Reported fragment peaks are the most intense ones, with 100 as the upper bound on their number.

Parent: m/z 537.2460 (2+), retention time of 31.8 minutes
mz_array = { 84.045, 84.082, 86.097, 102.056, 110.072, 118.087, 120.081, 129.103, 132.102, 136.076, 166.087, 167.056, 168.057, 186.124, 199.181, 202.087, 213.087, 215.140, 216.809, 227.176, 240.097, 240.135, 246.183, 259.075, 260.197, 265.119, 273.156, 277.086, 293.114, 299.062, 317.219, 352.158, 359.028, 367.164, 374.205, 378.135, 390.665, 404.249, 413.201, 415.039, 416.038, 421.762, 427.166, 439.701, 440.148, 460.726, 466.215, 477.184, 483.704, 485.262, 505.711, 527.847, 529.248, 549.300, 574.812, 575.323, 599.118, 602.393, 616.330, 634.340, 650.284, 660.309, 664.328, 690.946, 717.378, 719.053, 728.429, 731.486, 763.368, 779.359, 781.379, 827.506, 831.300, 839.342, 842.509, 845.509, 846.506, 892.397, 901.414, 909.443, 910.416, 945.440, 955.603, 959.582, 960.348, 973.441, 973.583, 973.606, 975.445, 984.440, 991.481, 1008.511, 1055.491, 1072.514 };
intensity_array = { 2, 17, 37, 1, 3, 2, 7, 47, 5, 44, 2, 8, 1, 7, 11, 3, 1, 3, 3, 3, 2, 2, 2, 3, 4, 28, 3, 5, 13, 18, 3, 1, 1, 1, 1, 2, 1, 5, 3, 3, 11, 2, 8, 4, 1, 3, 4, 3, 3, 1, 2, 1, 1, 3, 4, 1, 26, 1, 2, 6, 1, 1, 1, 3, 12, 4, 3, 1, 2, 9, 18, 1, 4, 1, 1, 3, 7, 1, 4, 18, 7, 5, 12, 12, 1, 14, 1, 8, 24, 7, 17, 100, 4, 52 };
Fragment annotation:
- 132.10: y(1)+
- 260.20: y(2)+
- 317.22: y(3)+
- 404.25: y(4)+
- 634.34: y(6)+
- 781.38: y(7)+
- 910.42: y(8)+
- 293.11: b(2)+
- 440.15: b(3)+
- 616.33: y(6)-H2O+
- 717.38: y(7)-CH4SO+
- 763.37: y(7)-H2O+
- 892.40: y(8)-H2O+
- 265.12: a(2)+
- 273.16: int SGK
- 374.21: int TSGK
- 378.14: int M[Oxidation]ET
- 84.05: imm(E-H2O)
- 84.08: imm(K-NH3)
- 86.10: imm(L/I)
- 102.06: imm(E)
- 136.08: imm(Y)
Proposed sequence: YEM[Oxidation]ETSGKI [0.99]
Mods: oxidation on M3
Formula: C45H72N10O18S
Monoisotopic mass: 1072.4747 Da
Precursor mass error: +2.6 ppm
Explained intensity: 28%
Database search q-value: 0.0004
Source protein: Mitochondrial ornithine transporter 1 (SLC25A15, Q9Y619)
Position in protein: 138-146
Organism: Homo sapiens
Neutral mass: 1072.477 Da
Order not fixed by the main ion series: E4-T5

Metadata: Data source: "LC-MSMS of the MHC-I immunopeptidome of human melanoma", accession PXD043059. Species of origin: Homo sapiens. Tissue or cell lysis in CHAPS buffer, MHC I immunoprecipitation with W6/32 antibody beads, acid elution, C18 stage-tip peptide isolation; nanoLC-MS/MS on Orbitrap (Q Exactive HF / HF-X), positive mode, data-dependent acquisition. Sample details: extract: MHC class I immunoprecipitated peptides. Peptides analyzed as is, no protease digest.